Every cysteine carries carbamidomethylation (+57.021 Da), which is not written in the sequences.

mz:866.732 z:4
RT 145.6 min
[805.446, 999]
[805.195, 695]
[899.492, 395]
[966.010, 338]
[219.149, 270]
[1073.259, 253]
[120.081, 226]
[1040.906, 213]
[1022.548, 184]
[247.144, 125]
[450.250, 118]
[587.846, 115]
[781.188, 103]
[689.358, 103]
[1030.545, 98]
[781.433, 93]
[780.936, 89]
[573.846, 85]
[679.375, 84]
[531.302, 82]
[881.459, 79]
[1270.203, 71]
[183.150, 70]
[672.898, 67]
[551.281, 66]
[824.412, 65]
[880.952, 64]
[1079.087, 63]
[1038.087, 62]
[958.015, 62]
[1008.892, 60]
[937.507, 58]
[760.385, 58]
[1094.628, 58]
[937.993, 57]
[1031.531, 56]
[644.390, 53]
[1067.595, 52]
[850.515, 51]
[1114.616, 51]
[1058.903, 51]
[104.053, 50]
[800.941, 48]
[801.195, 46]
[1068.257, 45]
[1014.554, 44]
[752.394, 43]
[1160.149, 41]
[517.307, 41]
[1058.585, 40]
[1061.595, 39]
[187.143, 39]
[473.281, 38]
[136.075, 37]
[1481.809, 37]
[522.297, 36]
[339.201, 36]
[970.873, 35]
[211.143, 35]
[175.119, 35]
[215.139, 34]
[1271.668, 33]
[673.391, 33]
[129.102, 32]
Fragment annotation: -
Plausible peptides: unknown

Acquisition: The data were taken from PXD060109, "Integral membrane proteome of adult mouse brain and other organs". The sample analysed here came from Mus musculus. The peptides result from digestion with trypsin.